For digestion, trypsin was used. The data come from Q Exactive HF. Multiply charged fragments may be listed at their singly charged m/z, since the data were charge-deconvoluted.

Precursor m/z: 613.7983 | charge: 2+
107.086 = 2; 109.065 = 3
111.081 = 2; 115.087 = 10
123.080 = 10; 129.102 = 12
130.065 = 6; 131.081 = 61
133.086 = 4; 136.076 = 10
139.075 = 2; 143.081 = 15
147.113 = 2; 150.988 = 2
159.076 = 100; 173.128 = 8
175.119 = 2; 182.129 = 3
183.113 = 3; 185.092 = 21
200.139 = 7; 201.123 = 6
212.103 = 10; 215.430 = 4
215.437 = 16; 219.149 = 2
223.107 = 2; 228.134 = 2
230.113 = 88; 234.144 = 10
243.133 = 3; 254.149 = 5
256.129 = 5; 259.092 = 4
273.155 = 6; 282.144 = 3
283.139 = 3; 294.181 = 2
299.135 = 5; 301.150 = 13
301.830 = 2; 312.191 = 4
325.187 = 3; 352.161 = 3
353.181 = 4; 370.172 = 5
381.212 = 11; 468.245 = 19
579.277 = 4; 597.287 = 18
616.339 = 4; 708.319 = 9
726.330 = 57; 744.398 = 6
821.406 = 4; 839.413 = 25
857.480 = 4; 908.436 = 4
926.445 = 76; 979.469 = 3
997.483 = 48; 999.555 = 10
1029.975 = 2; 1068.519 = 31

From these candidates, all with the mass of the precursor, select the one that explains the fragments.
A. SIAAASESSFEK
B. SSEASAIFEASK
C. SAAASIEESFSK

Choose C, SAAASIEESFSK.

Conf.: almost certain, 99%
Fragment assignments: y1 147.113, y2 234.144, y3 381.212, y4 468.245, y5 597.287, y6 726.330, y7 839.413, y8 926.445, y9 997.483, y10 1068.519, b2 159.076, b3 230.113, b4 301.150, y1-H2O 129.102, y5-H2O 579.277, y6-H2O 708.319, y7-H2O 821.406, y8-H2O 908.436, y9-H2O 979.469, b3-H2O 212.103, b4-H2O 283.139, b5-H2O 370.172, a2 131.081, a4 273.155, AA-CO internal 115.087, AA internal 143.081, SI-CO internal 173.128, SI-H2O internal 183.113, SI internal 201.123, IE internal 243.133, EE internal 259.092